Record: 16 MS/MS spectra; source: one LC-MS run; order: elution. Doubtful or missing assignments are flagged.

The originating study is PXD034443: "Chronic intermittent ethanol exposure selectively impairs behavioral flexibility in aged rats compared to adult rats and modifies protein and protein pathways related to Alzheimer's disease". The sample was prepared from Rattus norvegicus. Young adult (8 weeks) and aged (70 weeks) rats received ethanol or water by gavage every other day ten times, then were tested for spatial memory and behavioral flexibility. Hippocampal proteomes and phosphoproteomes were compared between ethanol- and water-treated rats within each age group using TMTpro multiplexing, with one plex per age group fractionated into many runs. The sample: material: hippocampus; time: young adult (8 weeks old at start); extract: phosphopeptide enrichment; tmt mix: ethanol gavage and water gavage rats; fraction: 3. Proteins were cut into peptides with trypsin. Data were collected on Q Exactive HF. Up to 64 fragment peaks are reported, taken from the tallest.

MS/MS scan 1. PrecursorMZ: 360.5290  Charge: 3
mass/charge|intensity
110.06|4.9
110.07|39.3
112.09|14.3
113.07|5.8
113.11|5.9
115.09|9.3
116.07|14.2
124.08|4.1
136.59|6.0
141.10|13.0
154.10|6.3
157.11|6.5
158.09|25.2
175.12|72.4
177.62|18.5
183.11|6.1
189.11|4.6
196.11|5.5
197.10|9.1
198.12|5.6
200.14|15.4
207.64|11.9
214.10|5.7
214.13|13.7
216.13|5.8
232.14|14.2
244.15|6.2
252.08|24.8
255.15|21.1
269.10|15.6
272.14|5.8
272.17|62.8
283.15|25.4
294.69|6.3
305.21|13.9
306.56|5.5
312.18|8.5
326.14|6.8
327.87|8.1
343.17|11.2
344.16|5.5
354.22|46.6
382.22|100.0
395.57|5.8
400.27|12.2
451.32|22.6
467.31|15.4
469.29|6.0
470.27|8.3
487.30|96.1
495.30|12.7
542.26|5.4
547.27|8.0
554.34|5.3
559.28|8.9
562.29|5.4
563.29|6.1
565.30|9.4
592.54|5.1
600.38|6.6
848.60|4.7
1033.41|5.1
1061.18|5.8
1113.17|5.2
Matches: unidentified

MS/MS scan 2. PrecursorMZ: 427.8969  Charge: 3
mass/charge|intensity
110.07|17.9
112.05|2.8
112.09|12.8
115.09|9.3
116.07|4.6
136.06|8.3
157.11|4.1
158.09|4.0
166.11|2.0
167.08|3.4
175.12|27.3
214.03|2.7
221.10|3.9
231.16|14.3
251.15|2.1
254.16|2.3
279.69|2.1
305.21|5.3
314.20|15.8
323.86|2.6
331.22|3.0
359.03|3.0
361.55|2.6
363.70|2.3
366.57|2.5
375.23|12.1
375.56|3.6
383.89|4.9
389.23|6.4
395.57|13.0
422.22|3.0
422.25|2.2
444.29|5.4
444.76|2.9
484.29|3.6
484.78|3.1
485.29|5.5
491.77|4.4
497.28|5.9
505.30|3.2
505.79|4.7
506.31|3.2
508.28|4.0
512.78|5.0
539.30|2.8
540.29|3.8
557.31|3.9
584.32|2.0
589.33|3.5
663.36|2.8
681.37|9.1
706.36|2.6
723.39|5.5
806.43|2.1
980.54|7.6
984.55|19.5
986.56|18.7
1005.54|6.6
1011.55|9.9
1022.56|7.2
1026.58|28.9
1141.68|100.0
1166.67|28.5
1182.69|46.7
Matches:
1. [+304.2071]-RPS[+79.9663]PERR (0.80)
Peak assignments:
175.12	y1
331.22	y2
166.11	y2^2+
557.31	y4
231.16	b1^2+
279.69	b2^2+
157.11	y1-18
158.09	y1-17
539.30	y4-18
540.29	y4-17
723.39	y6-98
505.30	b6-98^2+
422.22	p-17^3+
112.09	imm(R-17)
305.21	cleaved tag

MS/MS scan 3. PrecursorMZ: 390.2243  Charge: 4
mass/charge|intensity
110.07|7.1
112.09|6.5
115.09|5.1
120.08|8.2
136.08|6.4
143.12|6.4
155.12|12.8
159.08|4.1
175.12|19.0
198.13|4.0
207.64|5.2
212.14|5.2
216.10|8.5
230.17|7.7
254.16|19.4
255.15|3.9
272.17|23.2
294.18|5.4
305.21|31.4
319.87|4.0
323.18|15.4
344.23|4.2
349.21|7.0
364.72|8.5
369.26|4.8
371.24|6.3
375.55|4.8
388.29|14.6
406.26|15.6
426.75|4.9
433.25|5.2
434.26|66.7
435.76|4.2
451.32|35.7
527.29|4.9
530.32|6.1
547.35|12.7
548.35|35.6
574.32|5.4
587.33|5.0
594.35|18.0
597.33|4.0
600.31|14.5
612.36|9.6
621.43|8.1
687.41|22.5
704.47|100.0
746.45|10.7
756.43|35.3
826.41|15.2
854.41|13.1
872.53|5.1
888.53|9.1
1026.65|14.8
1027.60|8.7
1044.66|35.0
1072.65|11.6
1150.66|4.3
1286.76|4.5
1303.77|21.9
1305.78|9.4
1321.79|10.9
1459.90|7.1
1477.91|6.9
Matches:
1. [+304.2071]-EPRS[+79.9663]PRK[+304.2071] (0.50)
Peak assignments:
451.32	y1
704.47	y3
375.55	y6^3+
434.26	b1
687.41	b3
854.41	b4
344.23	y3-17^2+
1026.65	y6-98
756.43	b4-98
406.26	a1
826.41	a4
112.09	imm(R-17)
305.21	cleaved tag

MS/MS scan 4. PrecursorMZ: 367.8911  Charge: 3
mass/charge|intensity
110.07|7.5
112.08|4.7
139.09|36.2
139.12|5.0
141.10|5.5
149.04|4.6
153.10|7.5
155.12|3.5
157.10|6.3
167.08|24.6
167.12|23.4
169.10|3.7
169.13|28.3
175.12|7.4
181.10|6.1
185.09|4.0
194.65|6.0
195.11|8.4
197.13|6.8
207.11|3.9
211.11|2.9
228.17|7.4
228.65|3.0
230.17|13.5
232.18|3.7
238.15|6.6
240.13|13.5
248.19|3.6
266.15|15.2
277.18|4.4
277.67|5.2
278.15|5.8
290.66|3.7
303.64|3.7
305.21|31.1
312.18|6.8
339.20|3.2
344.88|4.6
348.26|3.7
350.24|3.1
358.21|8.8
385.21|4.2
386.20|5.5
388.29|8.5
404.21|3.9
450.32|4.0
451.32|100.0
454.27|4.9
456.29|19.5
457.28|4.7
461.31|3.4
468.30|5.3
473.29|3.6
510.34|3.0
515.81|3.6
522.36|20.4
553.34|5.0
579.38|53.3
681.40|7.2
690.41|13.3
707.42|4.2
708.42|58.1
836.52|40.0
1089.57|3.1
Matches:
1. [+42.0106]-VSHLTAK[+304.2071] (0.25)
Peak assignments:
451.32	y1
522.36	y2
240.13	b4^2+
290.66	b5^2+
211.11	b2-18
110.07	imm(H)
305.21	cleaved tag

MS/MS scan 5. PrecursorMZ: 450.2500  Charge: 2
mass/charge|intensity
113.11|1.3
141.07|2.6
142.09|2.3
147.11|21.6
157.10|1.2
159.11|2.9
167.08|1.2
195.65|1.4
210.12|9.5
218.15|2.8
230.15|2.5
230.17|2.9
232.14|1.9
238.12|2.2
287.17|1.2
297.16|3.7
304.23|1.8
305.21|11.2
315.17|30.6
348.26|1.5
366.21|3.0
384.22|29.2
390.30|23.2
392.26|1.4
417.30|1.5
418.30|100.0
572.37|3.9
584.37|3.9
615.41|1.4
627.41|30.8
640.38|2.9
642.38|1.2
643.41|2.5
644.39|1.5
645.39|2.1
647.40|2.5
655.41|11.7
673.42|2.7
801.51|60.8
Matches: unidentified

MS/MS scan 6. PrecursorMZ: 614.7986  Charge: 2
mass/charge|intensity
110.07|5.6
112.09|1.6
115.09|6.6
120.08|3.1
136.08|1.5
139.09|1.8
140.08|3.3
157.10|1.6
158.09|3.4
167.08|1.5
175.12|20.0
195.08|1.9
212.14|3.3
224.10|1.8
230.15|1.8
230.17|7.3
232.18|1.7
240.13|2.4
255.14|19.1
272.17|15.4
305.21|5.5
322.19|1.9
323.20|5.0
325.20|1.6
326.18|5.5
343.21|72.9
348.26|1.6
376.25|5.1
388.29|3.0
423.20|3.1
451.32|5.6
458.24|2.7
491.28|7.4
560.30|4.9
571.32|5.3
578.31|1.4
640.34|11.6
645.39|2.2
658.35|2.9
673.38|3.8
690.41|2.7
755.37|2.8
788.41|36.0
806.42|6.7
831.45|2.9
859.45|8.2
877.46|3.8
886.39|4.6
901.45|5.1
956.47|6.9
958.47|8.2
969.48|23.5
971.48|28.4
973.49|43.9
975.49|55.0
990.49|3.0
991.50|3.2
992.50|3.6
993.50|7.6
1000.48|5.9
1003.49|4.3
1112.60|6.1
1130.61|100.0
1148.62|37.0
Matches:
1. [+304.2071]-ADS[+79.9663]LDAPR (0.99)
Precursor error: +0.4 ppm | Share of listed intensity explained: 36% | Bonds covered: 7 of 7
Peak assignments:
175.12	y1
272.17	y2
343.21	y3
458.24	y4
571.32	y5
376.25	b1
491.28	b2
886.39	b5
158.09	y1-17
255.14	y2-17
325.20	y3-18
326.18	y3-17
640.34	y6-98
755.37	y7-98
560.30	b3-98
673.38	b4-98
788.41	b5-98
859.45	b6-98
348.26	a1
112.09	imm(R-17)
305.21	cleaved tag

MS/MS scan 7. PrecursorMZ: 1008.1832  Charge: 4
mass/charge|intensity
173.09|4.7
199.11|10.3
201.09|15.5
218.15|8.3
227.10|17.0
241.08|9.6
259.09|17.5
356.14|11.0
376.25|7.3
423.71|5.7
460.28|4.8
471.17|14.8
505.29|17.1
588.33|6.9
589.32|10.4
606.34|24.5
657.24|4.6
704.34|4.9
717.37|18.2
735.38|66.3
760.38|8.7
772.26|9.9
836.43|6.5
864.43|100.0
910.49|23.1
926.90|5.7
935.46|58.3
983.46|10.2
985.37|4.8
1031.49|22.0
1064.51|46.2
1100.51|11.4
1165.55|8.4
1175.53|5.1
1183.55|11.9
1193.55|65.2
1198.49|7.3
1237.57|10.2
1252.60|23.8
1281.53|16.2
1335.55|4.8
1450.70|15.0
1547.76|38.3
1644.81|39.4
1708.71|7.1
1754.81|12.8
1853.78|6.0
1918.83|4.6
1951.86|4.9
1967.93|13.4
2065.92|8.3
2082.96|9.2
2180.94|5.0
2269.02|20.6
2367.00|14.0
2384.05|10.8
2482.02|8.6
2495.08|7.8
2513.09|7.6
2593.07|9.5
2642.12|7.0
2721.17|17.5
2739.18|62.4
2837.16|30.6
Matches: unknown

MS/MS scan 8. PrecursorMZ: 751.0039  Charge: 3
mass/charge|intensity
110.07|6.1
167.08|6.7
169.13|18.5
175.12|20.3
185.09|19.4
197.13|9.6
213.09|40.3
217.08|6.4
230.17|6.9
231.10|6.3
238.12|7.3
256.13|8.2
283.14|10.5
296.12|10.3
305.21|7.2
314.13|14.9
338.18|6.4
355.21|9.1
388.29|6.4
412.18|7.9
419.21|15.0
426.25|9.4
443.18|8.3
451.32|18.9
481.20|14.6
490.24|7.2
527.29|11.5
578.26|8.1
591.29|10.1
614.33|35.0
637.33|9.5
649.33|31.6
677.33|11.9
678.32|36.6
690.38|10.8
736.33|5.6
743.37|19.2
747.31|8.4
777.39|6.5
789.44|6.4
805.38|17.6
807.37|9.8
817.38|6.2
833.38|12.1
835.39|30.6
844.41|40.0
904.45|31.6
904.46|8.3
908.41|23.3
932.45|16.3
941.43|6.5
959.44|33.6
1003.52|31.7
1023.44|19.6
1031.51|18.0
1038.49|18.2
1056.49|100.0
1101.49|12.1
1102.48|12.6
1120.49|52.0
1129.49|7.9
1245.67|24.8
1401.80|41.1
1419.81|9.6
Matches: none found

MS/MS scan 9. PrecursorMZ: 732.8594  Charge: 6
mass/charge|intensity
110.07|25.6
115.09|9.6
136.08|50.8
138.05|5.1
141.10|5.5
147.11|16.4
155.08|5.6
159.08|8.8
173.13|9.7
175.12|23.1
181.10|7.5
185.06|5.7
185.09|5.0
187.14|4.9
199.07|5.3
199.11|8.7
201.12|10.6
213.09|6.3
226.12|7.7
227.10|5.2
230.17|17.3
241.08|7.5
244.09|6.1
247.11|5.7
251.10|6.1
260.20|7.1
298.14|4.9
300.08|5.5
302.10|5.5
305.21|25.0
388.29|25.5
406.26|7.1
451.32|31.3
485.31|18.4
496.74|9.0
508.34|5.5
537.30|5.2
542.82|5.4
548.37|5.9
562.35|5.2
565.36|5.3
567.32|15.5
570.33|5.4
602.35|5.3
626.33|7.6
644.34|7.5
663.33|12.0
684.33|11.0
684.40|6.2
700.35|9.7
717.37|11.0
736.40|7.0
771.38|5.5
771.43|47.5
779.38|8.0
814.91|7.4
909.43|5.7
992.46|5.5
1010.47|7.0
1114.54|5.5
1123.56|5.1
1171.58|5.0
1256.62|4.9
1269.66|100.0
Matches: not identified

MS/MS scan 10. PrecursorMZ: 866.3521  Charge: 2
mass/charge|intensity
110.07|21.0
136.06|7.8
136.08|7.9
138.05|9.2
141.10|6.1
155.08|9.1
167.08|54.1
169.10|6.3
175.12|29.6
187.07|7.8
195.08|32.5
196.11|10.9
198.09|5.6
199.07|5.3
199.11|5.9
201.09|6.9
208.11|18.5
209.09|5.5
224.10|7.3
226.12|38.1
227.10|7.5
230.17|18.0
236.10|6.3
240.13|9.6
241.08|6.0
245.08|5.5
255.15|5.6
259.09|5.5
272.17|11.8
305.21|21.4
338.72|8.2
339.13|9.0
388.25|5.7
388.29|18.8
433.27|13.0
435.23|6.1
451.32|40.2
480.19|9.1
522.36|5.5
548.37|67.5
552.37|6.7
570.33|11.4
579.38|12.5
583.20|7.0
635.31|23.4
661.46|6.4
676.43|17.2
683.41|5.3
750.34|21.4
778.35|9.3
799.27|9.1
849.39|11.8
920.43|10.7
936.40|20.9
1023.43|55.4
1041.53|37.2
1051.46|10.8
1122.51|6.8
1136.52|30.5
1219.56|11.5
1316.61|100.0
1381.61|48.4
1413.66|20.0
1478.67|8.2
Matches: no peptide assigned

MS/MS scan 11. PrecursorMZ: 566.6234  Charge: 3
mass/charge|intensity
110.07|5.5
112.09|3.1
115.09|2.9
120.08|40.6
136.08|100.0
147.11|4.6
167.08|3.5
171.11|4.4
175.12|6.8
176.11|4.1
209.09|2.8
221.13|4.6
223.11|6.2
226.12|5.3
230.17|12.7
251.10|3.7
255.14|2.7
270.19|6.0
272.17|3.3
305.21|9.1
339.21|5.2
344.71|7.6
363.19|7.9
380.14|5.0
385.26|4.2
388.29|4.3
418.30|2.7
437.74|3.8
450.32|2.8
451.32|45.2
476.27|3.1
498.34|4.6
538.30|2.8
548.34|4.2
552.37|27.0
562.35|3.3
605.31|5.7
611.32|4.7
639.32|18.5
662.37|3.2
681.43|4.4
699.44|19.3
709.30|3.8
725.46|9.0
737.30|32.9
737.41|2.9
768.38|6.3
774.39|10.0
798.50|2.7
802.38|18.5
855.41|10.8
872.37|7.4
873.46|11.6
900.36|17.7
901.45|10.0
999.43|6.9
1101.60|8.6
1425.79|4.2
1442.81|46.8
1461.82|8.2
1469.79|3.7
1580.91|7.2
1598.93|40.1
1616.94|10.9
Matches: not identified

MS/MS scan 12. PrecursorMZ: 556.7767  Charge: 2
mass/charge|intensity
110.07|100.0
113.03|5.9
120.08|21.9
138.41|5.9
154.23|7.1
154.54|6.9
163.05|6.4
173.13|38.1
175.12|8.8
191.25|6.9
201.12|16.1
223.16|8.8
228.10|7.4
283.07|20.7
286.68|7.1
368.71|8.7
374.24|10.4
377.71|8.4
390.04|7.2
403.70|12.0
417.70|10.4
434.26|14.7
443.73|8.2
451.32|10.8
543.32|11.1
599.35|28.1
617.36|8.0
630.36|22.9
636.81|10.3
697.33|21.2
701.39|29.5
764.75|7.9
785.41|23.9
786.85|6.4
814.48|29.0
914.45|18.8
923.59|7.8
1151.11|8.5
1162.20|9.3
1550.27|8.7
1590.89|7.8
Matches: not identified

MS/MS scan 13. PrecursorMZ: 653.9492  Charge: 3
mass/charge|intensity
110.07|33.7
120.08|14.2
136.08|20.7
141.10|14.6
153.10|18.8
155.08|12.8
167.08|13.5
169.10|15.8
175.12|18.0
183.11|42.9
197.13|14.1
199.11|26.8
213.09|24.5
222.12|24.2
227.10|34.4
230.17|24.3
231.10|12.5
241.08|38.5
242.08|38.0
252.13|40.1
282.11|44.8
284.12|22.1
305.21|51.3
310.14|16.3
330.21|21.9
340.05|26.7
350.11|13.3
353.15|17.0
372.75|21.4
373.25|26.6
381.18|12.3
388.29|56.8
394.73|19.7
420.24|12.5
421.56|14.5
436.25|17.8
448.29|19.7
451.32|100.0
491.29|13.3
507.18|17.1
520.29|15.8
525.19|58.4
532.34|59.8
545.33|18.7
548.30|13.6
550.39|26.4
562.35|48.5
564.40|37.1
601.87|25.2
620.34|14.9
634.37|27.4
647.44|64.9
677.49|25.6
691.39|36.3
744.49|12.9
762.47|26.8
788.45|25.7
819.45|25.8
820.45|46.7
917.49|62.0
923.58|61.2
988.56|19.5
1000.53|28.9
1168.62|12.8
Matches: no reliable match

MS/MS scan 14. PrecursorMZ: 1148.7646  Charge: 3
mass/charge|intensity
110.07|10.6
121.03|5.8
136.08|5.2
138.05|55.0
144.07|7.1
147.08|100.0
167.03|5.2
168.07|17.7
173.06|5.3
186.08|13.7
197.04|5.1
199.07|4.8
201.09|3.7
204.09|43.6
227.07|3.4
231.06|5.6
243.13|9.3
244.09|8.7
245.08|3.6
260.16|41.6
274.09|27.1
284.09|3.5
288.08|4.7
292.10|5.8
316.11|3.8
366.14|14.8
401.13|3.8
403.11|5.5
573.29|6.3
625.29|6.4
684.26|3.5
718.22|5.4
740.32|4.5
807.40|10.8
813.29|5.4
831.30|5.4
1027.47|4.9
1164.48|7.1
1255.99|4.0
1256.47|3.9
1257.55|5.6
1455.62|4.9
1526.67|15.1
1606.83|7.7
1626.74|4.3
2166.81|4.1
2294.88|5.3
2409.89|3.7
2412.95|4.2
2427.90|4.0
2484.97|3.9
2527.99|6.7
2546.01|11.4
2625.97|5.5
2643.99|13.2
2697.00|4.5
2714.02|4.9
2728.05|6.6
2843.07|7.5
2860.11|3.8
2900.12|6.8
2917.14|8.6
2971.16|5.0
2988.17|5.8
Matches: unassigned

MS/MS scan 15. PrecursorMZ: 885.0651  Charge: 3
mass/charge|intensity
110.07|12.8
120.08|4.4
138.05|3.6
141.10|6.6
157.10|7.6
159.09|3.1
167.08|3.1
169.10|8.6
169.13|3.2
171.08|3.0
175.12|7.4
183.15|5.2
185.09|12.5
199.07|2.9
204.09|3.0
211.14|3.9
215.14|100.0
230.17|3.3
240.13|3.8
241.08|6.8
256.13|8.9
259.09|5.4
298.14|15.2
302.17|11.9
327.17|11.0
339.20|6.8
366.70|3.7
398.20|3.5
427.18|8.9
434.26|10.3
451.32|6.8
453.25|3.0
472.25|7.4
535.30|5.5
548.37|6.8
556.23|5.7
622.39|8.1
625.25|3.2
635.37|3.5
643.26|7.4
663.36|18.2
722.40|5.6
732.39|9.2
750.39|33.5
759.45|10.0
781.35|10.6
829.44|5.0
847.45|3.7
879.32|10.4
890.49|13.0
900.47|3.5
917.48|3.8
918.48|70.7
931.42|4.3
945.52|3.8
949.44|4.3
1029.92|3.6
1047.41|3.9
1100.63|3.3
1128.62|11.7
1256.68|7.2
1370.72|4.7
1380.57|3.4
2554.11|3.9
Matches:
1. [+304.2071]-ETQSPAPLQNSS[+79.9663]GDPAEEESPV (0.45)
2. [+304.2071]-ETQSPAPLQNS[+79.9663]SGDPAEEESPV (0.35)
3. [+304.2071]-ETQSPAPLQNSSGDPAEEES[+79.9663]PV (0.15)
The fragments leave the site open.
Peak assignments, taking the likeliest candidate:
215.14	y2
302.17	y3
434.26	b1
535.30	b2
663.36	b3
750.39	b4
847.45	b5
918.48	b6
1128.62	b8
1256.68	b9
1370.72	b10
732.39	b4-18
829.44	b5-18
900.47	b6-18
635.37	a3
722.40	a4
890.49	a6
1100.63	a8
141.10	PA-28 internal
157.10	SP-28 internal
167.08	SP-18 internal
169.10	PA internal
183.15	PL-28 internal
185.09	SP internal
211.14	PL internal
241.08	EE-18 internal
256.13	SPA internal
259.09	EE internal
298.14	PAE internal
339.20	PLQ internal
427.18	PAEE internal
453.25	PLQN internal
556.23	PAEEE internal
643.26	PAEEES internal

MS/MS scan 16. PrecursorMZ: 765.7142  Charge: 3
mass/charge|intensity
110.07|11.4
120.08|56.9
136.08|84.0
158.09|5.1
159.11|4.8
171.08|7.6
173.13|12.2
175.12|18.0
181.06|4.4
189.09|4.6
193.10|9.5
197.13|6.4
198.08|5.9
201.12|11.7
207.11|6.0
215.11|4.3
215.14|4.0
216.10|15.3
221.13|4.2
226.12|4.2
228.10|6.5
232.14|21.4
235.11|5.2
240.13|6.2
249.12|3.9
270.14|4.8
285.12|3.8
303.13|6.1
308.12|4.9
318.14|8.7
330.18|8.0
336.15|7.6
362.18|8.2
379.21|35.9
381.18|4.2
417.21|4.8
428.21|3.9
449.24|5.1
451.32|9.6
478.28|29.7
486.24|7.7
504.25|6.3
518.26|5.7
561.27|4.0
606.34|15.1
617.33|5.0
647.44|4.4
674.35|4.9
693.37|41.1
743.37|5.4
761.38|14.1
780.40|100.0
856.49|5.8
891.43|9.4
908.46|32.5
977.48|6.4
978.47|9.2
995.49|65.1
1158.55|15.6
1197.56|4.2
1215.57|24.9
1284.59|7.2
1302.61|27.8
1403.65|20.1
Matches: unassigned